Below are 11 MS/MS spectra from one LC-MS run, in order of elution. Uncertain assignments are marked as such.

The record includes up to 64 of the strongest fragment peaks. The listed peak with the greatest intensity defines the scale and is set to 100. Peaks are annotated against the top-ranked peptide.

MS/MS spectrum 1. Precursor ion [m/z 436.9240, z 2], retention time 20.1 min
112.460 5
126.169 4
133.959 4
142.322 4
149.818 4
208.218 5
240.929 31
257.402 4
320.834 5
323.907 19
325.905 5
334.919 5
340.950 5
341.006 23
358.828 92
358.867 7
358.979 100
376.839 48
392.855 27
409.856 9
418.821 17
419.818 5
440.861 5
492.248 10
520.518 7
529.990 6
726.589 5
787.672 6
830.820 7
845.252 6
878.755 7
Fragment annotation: none
Interpretation: unknown

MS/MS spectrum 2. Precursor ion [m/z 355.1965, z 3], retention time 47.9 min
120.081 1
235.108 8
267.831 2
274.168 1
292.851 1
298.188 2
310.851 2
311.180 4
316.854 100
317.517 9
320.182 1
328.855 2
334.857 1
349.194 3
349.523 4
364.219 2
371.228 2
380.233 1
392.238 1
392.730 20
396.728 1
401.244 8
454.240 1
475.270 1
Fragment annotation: immonium F at 120.081 | a2 at 235.108 | y7^3 at 267.831 | y8^3 at 316.854 | parent-18^3 at 349.194 | parent-17^3 at 349.523 | y6-17^2 at 364.219 | y7-18^2 at 392.238 | y7-17^2 at 392.730 | y7^2 at 401.244
Interpretation: DFGSRLRGR (confidence 60%); or something else (confidence 40%)

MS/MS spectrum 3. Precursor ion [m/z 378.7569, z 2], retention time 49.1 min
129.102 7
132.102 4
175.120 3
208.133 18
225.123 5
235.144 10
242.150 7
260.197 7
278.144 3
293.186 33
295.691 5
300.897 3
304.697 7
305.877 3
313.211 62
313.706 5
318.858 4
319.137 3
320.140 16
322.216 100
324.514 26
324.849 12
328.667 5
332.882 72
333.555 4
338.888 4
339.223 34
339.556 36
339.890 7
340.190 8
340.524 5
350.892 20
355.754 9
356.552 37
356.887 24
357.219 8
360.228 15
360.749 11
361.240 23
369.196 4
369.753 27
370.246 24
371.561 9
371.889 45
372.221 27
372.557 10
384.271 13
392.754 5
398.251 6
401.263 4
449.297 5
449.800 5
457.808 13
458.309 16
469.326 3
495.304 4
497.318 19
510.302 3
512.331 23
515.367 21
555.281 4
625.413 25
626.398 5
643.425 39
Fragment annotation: none
Interpretation: no reliable match

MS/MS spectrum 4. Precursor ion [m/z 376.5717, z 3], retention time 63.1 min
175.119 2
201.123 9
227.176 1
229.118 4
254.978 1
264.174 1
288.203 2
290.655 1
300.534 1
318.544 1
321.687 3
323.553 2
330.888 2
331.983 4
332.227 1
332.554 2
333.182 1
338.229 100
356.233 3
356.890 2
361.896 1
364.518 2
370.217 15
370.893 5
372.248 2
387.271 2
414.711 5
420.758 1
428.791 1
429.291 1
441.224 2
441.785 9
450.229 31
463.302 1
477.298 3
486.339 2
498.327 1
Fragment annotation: y1 at 175.119 | a2 at 201.123 | b2 at 229.118 | y2 at 288.203 | y7^3 at 300.534 | b5^2 at 321.687 | y8^3 at 338.229 | parent-17^3 at 370.893 | y6^2 at 372.248 | y3 at 387.271 | b7^2 at 420.758 | y7-17^2 at 441.785 | b8^2 at 477.298 | y4 at 486.339 | y8-17^2 at 498.327
Interpretation: DLRTRVVLR (confidence 99%)

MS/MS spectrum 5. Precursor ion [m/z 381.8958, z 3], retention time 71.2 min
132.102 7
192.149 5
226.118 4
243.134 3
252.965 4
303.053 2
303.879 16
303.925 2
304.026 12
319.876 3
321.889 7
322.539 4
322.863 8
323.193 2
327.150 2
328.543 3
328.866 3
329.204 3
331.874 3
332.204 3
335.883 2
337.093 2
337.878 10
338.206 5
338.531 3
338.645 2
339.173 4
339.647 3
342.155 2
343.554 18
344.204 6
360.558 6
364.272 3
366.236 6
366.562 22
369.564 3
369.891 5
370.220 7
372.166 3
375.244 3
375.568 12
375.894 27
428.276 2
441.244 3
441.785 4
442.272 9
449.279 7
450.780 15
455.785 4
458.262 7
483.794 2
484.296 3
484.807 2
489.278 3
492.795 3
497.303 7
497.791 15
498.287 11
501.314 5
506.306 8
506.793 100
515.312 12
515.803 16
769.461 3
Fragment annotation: y1 at 132.102 | b2 at 243.134 | y9^3 at 344.204 | parent-18^3 at 375.894 | y8-18^2 at 442.272 | b8^2 at 449.279 | b9-18^2 at 497.791 | b9^2 at 506.793 | y9^2 at 515.803 | b7 at 769.461
Interpretation: LERSIGLKDL (confidence 75%); or something else (confidence 25%)

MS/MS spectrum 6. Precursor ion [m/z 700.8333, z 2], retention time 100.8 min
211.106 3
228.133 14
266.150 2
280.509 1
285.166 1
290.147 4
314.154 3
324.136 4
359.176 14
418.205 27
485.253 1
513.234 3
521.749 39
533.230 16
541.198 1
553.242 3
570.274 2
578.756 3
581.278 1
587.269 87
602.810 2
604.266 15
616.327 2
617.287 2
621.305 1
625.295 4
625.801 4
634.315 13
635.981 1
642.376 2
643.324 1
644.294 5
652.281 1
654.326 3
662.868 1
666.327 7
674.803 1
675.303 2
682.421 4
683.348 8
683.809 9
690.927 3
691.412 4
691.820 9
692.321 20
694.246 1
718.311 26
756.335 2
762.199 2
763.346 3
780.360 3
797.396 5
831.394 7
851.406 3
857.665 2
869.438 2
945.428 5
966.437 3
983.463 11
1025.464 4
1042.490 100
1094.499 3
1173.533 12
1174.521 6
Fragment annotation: none
Interpretation: unknown

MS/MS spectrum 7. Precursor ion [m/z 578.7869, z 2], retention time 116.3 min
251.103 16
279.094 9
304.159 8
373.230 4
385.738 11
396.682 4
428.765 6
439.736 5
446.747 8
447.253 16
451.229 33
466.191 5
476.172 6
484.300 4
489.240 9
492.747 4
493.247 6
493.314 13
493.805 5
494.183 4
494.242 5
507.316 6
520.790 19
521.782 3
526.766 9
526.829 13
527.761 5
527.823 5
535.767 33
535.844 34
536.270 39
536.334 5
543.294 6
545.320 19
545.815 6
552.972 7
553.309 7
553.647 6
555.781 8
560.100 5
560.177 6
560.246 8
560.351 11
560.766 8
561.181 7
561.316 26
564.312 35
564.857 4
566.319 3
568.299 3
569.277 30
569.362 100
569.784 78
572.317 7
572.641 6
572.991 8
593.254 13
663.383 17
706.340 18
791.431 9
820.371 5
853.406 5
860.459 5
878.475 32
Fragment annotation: a2 at 251.103 | b2 at 279.094 | y2 at 304.159 | y7^2 at 439.736 | y3 at 451.229 | a4 at 466.191 | b4-18 at 476.172 | b4 at 494.183 | y4 at 564.312 | parent-18^2 at 569.784 | b5 at 593.254 | y5 at 663.383 | b6 at 706.340 | y6 at 791.431 | b7 at 853.406 | y7-18 at 860.459 | y7 at 878.475
Interpretation: DYSQVLFER (confidence 99%)

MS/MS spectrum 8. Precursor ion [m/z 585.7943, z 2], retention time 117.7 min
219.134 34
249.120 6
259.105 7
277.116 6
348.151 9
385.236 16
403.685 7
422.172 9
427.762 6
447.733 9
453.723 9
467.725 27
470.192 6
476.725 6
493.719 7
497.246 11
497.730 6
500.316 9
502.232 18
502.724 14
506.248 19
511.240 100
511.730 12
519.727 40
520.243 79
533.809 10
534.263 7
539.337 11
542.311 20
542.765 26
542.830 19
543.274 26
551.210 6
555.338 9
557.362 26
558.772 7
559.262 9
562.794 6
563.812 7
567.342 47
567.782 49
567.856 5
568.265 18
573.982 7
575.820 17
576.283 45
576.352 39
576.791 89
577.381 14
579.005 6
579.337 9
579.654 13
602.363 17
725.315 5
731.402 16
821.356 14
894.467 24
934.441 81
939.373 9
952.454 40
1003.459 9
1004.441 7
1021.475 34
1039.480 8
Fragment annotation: y2 at 219.134 | a2 at 249.120 | b2-18 at 259.105 | b2 at 277.116 | b3-18 at 422.172 | y7^2 at 447.733 | b7-18^2 at 467.725 | b7^2 at 476.725 | b8-18^2 at 511.240 | b8-17^2 at 511.730 | b8^2 at 520.243 | b4-18 at 551.210 | parent-18^2 at 576.791 | y5 at 602.363 | b5 at 725.315 | y6 at 731.402 | b6-18 at 821.356 | y7 at 894.467 | b7-18 at 934.441 | b7 at 952.454 | b8-18 at 1021.475 | b8 at 1039.480
Interpretation: EFYERNLSL (confidence 99%)

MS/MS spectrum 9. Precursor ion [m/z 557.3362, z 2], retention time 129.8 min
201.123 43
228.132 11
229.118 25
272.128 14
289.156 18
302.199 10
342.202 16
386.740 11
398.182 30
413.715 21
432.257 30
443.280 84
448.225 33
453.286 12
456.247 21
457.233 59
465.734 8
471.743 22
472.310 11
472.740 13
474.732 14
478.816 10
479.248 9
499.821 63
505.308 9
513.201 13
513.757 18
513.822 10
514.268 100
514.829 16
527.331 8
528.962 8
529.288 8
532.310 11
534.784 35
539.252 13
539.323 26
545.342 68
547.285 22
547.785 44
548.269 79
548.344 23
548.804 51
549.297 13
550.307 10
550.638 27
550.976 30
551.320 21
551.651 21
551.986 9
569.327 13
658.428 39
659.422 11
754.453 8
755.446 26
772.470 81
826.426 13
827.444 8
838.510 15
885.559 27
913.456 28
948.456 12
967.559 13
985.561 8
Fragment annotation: a2 at 201.123 | b2 at 229.118 | b3 at 342.202 | y6^2 at 386.740 | y3 at 432.257 | y7^2 at 443.280 | b4 at 456.247 | y8^2 at 499.821 | y4-18 at 527.331 | y4 at 545.342 | b5-18 at 551.320 | b5 at 569.327 | y5 at 658.428 | y6-18 at 754.453 | y6-17 at 755.446 | y6 at 772.470 | b7 at 838.510 | y7 at 885.559 | b8 at 967.559
Interpretation: DLLNIIREK (confidence 99%)

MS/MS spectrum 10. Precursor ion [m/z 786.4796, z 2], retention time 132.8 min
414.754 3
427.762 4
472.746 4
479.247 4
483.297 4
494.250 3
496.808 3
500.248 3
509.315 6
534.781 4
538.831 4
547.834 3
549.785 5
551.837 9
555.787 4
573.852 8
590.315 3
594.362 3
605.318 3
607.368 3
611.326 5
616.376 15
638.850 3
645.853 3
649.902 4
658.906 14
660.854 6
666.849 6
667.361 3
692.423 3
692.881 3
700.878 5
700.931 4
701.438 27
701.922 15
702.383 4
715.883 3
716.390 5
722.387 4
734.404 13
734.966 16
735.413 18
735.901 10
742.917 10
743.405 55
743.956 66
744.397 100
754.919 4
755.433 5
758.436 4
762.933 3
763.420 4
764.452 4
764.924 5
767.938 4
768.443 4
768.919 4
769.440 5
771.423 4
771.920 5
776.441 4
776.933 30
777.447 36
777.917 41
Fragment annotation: none
Interpretation: none found

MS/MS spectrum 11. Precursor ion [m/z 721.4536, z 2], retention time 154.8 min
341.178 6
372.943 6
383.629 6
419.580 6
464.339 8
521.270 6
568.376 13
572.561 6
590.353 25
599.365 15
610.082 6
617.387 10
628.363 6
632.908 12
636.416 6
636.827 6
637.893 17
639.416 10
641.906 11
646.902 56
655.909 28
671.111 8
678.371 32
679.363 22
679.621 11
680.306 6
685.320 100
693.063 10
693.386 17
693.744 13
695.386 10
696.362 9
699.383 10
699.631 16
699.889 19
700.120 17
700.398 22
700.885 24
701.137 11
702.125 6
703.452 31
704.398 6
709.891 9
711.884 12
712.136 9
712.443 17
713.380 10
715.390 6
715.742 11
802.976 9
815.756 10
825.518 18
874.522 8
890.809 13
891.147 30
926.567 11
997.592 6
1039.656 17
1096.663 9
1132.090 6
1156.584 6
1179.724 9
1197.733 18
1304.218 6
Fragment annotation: none
Interpretation: no reliable match

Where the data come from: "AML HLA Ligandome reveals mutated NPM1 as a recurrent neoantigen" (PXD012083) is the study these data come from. Sample source (organism): Homo sapiens. Sample details: material: peripheral blood mononuclear cells; clinical group: acute myeloid leukemia; extract: HLA-bound peptides (immunoprecipitation). A protease was not used on the sample before the peptides were measured. Fragmentation was done with CID.